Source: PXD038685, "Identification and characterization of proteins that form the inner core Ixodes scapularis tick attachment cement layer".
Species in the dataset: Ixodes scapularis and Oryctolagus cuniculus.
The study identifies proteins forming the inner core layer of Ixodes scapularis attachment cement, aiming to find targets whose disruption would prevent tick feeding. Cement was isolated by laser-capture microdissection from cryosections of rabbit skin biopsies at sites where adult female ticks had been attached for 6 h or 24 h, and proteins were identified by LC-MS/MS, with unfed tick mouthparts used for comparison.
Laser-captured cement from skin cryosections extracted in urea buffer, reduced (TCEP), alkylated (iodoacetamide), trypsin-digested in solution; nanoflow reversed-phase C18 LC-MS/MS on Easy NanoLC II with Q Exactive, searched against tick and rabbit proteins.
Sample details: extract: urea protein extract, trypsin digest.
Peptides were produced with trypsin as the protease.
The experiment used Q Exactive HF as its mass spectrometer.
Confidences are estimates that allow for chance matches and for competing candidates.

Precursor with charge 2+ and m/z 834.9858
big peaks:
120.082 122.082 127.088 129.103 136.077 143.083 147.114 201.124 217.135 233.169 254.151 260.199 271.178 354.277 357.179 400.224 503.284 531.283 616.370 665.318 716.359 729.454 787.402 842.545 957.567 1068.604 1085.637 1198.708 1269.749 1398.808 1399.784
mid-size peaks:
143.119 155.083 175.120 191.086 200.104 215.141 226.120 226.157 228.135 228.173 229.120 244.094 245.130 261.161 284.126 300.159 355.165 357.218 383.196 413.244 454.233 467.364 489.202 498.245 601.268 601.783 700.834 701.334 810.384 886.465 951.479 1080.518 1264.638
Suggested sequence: VK(carb)EALQDILLNEIK
Estimated confidence: 0.85
Runners-up: n/a
Formula: C74H129N19O24
Theoretical neutral mass: 1667.9458 Da
Error: +6.7 ppm
Intensity explained: 39%
Backbone bonds with an ion: 11 of 13
Protein match: Putative salivary secreted protein (Q4PN29)
Organism: Ixodes scapularis
Measured neutral mass: 1667.957 Da
Identified fragments: 129.10 y1-H2O; 147.11 y1; 254.15 b2-NH3; 260.20 y2; 271.18 b2; 357.18 internal-LQD; 383.20 b3-NH3; 400.22 b3; 454.23 b4-NH3; 503.28 y4; 616.37 y5; 729.45 y6; 842.55 y7; 957.57 y8; 1068.60 y9-NH3; 1085.64 y9; 1198.71 y10; 1269.75 y11; 1398.81 y12